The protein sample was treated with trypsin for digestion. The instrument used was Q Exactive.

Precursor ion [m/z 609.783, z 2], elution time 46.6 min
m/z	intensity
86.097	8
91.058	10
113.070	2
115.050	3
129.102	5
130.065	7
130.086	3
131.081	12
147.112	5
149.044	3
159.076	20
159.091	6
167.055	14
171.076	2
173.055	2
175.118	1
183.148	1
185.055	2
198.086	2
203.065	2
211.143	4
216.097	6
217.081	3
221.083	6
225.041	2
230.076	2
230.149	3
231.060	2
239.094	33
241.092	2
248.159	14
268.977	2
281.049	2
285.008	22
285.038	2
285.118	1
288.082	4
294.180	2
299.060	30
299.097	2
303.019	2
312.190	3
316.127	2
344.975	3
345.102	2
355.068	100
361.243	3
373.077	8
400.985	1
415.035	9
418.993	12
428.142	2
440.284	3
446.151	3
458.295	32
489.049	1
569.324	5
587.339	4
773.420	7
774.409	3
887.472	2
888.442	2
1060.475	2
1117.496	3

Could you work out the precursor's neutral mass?
Mass (neutral) 1217.551 Da, computed as (m/z − 1.00728) × 2.

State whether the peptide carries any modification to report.
Yes. Modification list: deamidation on N4.

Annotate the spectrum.
* 147.112 = y1 +K
* 248.159 = y2 +T
* 361.243 = y3 +L
* 458.295 = y4 +P
* 587.339 = y5 +E
* 773.420 = y6 +W
* 888.442 = y7 +D
* 1060.475 = y9 +GN(deam)
* 1117.496 = y10 +G
* 159.076 = b2 +TG
* 216.097 = b3 +G
* 446.151 = b5 +N(deam)D
* 129.102 = y1-H2O
* 130.086 = y1-NH3
* 230.149 = y2-H2O
* 440.284 = y4-H2O
* 569.324 = y5-H2O
* 198.086 = b3-H2O
* 428.142 = b5-H2O
* 131.081 = a2
* 230.076 = int. GGN(deam)
* 288.082 = int. GN(deam)D
* 294.180 = int. PLT-H2O
* 312.190 = int. PLT
* 345.102 = int. GGN(deam)D
* 86.097 = imm L/I
* 159.091 = imm W

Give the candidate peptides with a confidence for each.
TGGN(deam)DWEPLTK
Confidence: very high
Runners-up: none

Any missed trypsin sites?
No.

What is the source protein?
Exo-alpha-sialidase (NITMOv2_0447, A0A0K2G7E8), residues 320 to 330.

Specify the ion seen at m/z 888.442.
m/z: 888.442 | Ion: y7 | Description: the last 7 residues (DWEPLTK), charge 1+